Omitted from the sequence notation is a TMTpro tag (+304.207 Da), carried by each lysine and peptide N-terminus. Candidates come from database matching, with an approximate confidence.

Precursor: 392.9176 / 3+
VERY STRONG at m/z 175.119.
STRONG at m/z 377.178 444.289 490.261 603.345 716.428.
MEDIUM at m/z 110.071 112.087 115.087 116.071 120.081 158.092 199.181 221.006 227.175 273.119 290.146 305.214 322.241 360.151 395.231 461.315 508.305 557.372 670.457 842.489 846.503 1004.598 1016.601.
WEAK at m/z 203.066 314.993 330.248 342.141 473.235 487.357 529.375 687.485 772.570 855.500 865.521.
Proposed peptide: RLIISDR
Confidence: firm, 99%
Could also be: n/a
Modifications: only the fixed ones | Chemical formula: C45[13C]7H94N14[15N]2O14 | Monoisotopic mass: 1175.7311 Da | Backbone bonds with an ion: 6 of 6 | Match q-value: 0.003 | Residues whose order the peaks leave open: none
Ion assignments: immonium R-NH3 = 112.087, y1-NH3 = 158.092, y1 = 175.119, internal-LI-CO = 199.181, internal-SD = 203.066, internal-LI = 227.175, y2-NH3 = 273.119, y2 = 290.146, intact tag = 305.214, y3-NH3 = 360.151, y3 = 377.178, b1 = 461.315, y4-NH3 = 473.235, y4 = 490.261, b2-NH3 = 557.372, y5 = 603.345, b3-NH3 = 670.457, b3 = 687.485, y6 = 716.428

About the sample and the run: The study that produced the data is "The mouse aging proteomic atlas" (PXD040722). Organism of origin: Mus musculus. The sample: strain: C57BL/6J; genotype: wild type; mixed in run: ages 6, 15, 24 and 30 months. Enzyme used for proteolysis: trypsin. Instrument used: Orbitrap Fusion Lumos.